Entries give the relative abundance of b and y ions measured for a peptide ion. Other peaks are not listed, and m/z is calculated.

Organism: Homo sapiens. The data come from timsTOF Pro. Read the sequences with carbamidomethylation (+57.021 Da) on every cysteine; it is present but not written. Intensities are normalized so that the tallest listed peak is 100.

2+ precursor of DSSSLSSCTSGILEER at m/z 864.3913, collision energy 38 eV
290.0983	34	b3
304.1616	73	y2
377.1303	78	b4
433.2041	55	y3
490.2144	49	b5
546.2882	100	y4
577.2464	38	b6
659.3723	33	y5
664.2784	54	b7
716.3937	72	y6
803.4258	90	y7
904.4734	44	y8
925.3568	47	b9
1012.3888	36	b10
1064.5040	28	y9
1151.5361	63	y10
1182.4943	9	b12
1238.5681	34	y11
1295.5784	28	b13
1351.6522	20	y12

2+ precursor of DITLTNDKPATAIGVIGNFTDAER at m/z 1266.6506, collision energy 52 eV
330.1660	82	b3
375.1987	68	y3
544.2977	83	b5
591.2733	100	y5
738.3417	68	y6
773.3676	68	b7
901.4625	50	b8
909.4061	55	y8
1022.4902	17	y9
1069.5524	77	b10
1178.5801	50	y11
1354.7213	70	b13

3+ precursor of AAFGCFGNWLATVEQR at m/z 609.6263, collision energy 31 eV
266.1479	33	y4++
432.2201	25	y3
507.2020	23	b5
531.2885	30	y4
632.3362	54	y5
654.2704	31	b6
703.3734	100	y6
711.2919	12	b7
816.4574	20	y7
825.3348	12	b8
1002.5367	25	y8
1011.4141	35	b9
1116.5796	27	y9

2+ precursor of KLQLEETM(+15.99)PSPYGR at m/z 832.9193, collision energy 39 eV
370.2449	71	b3
483.3289	33	b4
492.2565	72	y4
579.2885	21	y5
612.3715	22	b5
676.3413	100	y6
741.4141	22	b6
823.3767	42	y7
842.4618	30	b7
924.4244	29	y8
989.4972	5	b8
1053.4669	35	y9
1086.5499	6	b9
1173.5820	12	b10
1182.5095	28	y10
1295.5936	6	y11
1423.6522	5	y12

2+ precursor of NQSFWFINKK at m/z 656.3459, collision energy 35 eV
275.2078	44	y2
330.1408	100	b3
389.2507	71	y3
477.2092	54	b4
502.3347	72	y4
649.4032	64	y5
663.2885	77	b5
835.4825	44	y6
982.5509	70	y7
1069.5829	46	y8

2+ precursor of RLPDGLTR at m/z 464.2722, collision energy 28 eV
270.1924	35	b2
276.1666	18	y2
367.2452	16	b3
389.2507	12	y3
446.2722	82	y4
482.2722	42	b4
539.2936	28	b5
561.2991	35	y5
652.3777	48	b6
658.3519	100	y6
753.4254	14	b7
771.4359	57	y7

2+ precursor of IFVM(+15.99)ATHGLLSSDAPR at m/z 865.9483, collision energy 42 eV
261.1598	49	b2
343.2088	100	y3
507.2636	31	b4
545.2678	39	y5
578.3007	7	b5
632.2998	7	y6
679.3484	43	b6
745.3839	29	y7
816.4073	39	b7
858.4680	14	y8
915.4894	45	y9
1052.5483	35	y10
1153.5961	31	y11
1388.6879	28	b13

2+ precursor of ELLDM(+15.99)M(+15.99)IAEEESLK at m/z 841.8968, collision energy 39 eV
243.1339	90	b2
347.2289	70	y3
471.2449	83	b4
605.3141	64	y5
618.2803	53	b5
734.3567	34	y6
765.3157	66	b6
805.3938	31	y7
918.4778	100	y8
949.4369	93	b8
1207.5221	16	b10
1212.5487	76	y10

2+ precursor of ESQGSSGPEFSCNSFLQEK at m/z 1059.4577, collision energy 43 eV
276.1554	48	y2
402.1619	47	b4
404.2140	80	y3
489.1940	47	b5
517.2980	78	y4
576.2260	56	b6
633.2474	50	b7
664.3665	44	y5
751.3985	100	y6
859.3428	37	b9
865.4414	50	y7
1006.4113	12	b10
1025.4720	58	y8
1093.4432	74	b11
1112.5040	72	y9
1259.5725	32	y10
1454.5488	31	b14
1485.6678	63	y12
1542.6893	12	y13